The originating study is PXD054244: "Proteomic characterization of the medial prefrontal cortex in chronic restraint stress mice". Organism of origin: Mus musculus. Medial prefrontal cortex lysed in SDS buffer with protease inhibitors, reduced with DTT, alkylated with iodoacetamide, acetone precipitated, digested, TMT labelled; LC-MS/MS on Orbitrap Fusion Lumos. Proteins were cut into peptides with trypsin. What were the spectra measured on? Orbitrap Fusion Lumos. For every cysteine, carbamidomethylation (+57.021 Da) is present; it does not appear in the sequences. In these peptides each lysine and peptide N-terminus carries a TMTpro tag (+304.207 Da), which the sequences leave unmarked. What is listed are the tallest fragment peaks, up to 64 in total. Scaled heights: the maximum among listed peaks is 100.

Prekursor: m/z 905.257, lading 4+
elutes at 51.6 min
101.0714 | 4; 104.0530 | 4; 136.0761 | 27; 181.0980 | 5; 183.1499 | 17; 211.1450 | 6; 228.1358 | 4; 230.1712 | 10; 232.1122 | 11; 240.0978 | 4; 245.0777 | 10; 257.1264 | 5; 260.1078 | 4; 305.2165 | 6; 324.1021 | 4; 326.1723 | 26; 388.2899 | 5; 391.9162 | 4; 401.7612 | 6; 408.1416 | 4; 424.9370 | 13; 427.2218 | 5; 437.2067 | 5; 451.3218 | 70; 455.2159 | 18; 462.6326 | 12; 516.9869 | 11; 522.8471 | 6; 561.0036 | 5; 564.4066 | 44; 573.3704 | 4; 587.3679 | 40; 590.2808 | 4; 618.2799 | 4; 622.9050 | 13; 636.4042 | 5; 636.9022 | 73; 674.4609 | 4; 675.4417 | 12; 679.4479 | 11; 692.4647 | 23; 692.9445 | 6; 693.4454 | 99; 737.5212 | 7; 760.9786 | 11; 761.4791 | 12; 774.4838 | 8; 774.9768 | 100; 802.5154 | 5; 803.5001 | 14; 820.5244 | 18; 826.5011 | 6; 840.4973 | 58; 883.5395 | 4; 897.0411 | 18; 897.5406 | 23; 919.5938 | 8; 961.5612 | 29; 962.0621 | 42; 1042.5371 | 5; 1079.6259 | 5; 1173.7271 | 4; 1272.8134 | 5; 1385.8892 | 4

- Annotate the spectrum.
  y1 (451.3218), y2 (564.4066), y3 (692.4647), y4 (820.5244), y5 (919.5938), y6 (1079.6259), b1 (737.5212), b4++ (522.8471), b5 (1173.7271), b5++ (587.3679), b5+++ (391.9162), b6++ (636.9022), b6+++ (424.9370), b7 (1385.8892), b7++ (693.4454), b7+++ (462.6326), b8++ (774.9768), b8+++ (516.9869), b9++ (840.4973), b10++ (897.0411), b11++ (961.5612), y3-NH3 (675.4417), y4-H2O (802.5154), y4-NH3 (803.5001), internal-PI-CO (183.1499), internal-PI (211.1450), internal-VQ (228.1358), internal-CV-CO (232.1122), internal-DE (245.0777), internal-QQ (257.1264), internal-CV (260.1078), internal-YC (324.1021), internal-PID (326.1723), internal-DEY (408.1416), internal-EPID (455.2159), internal-PIDEY (618.2799), immonium Q (101.0714), immonium M (104.0530), immonium Y (136.0761), cleaved tag (305.2165), b10++ M+1 (897.5406), b11++ M+1 (962.0621)

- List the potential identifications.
  - KHGLEVIYMIEPIDEYCVQQLK (prob. 99%)

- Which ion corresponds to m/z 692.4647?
  The peak at m/z 692.4647 is assigned to y3, which represents the last 3 residues (QLK), charge 1+.

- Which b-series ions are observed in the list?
  b1, b4, b5, b6, b7, b8, b9, b10 and b11.

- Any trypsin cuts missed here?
  Total missed: 1 (after K1).